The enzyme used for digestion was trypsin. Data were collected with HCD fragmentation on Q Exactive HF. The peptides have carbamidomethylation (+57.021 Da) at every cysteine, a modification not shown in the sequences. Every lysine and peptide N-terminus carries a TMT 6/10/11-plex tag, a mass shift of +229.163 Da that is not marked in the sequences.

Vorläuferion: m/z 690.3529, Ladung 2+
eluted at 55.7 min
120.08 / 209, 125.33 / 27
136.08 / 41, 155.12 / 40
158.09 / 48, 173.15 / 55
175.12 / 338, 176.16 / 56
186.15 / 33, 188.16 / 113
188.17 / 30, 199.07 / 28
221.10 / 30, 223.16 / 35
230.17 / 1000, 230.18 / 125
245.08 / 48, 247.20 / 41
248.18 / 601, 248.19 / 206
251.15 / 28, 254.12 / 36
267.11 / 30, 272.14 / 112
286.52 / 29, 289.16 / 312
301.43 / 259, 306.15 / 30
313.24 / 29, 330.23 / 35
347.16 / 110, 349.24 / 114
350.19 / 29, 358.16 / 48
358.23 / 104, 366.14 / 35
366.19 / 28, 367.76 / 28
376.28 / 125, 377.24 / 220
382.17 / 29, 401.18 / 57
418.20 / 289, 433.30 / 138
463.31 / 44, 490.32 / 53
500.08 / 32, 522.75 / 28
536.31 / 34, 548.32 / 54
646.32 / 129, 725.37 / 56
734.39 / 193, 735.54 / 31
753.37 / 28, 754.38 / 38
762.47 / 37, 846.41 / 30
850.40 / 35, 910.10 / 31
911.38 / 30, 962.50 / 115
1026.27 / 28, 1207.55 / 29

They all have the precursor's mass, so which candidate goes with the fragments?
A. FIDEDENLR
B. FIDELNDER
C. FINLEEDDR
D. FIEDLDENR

Answer: D

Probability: 0.99
Peak assignments:
- 175.12: y1
- 289.16: y2
- 418.20: y3
- 646.32: y5
- 377.24: b1
- 490.32: b2
- 734.39: b4
- 962.50: b6
- 158.09: y1-NH3
- 272.14: y2-NH3
- 401.18: y3-NH3
- 349.24: a1
- 358.16: internal IED
- 120.08: F immonium
- 230.17: tag ion